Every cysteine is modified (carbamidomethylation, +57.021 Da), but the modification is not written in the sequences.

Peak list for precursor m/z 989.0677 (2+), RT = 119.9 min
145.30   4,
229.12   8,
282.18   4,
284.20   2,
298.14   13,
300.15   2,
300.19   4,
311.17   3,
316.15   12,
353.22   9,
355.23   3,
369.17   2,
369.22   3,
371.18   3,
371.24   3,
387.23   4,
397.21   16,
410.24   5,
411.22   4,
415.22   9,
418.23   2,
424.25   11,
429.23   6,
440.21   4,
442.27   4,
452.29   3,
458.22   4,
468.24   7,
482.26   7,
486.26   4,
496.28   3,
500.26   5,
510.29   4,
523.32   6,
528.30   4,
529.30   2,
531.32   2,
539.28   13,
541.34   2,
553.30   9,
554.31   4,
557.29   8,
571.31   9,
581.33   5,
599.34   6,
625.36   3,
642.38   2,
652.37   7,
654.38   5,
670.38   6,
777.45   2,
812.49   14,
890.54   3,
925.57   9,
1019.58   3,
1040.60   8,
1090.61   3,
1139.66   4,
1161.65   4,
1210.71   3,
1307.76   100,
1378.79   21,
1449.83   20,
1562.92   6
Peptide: VESVIAAPAVDLPALLEAAK
Match probability: 99%
PTMs: none; Formula: C90H153N21O28; Error: +0.7 ppm; Bond coverage: 13 of 19; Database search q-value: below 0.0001; From protein: Triosephosphate isomerase (tpiA, A0A3S6QSM0); Organism: Liquorilactobacillus hordei; Measured neutral mass: 1976.121 Da
Peak annotations: 229.12 b2; 282.18 int. LPA; 284.20 int. VIA; 298.14 b3-H2O; 300.19 int. SVI; 311.17 int. AAPA; 316.15 b3; 353.22 int. IAAP; 355.23 int. VIAA; 397.21 b4-H2O; 415.22 b4; 418.23 y4; 429.23 int. ESVI; 496.28 int. PAVDL; 510.29 b5-H2O; 528.30 b5; 531.32 y5; 581.33 b6-H2O; 599.34 b6; 642.38 a7; 652.37 b7-H2O; 654.38 y13++; 670.38 b7; 812.49 y8; 925.57 y9; 1040.60 y10; 1139.66 y11; 1210.71 y12; 1307.76 y13; 1378.79 y14; 1449.83 y15; 1562.92 y16

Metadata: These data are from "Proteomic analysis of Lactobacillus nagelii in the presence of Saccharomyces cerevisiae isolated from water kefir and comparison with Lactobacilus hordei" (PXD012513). Sample details: organism: Liquorilactobacillus hordei; strain: TMW 1.1822; material: whole culture cells; treatment: none (single culture); time: 10 hour; medium: water kefir medium. The proteins had been digested by trypsin. Acquisition details: instrument Q Exactive HF, fragmentation HCD.